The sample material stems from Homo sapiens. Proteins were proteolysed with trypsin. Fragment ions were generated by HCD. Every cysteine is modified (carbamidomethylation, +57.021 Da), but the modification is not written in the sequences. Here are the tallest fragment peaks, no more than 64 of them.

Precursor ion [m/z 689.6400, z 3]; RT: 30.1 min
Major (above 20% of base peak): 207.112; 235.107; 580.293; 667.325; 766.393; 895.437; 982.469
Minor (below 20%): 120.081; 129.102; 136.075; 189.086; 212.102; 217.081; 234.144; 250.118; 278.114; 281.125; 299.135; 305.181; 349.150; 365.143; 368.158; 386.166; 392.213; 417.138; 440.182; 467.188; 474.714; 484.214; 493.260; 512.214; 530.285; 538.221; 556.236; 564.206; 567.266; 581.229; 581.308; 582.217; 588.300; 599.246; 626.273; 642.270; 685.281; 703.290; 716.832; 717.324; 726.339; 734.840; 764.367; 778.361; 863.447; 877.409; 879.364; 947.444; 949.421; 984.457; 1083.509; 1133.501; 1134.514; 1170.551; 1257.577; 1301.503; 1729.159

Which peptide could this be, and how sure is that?
- SFNYSPNSSTSEVSSTSASK - 99%

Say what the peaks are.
{"F immonium": 120.081, "y1-H2O": 129.102, "Y immonium": 136.075, "internal ST": 189.086, "a2": 207.112, "internal PN": 212.102, "internal SE": 217.081, "y2": 234.144, "b2": 235.107, "internal NY-CO": 250.118, "internal NY": 278.114, "internal SPN-H2O": 281.125, "internal SPN": 299.135, "y3": 305.181, "b3": 349.150, "internal NYS": 365.143, "internal SPNS": 386.166, "y4": 392.213, "y5": 493.260, "b4": 512.214, "y6": 580.293, "b5-NH3": 582.217, "b5": 599.246, "y7": 667.325, "y15^2+": 734.840, "y8": 766.393, "y16^2+": 778.361, "b8-H2O": 879.364, "y9": 895.437, "y10": 982.469, "y11": 1083.509, "y12": 1170.551, "y13": 1257.577}

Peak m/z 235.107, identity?
m/z 235.107 corresponds to b2, i.e. the first 2 residues (SF), charge 1+.

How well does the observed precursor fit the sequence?
A theoretical m/z of 689.6432 puts the error at -4.6 ppm.

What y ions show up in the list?
y2, y3, y4, y5, y6, y7, y8, y9, y10, y11, y12, y13, y15 and y16.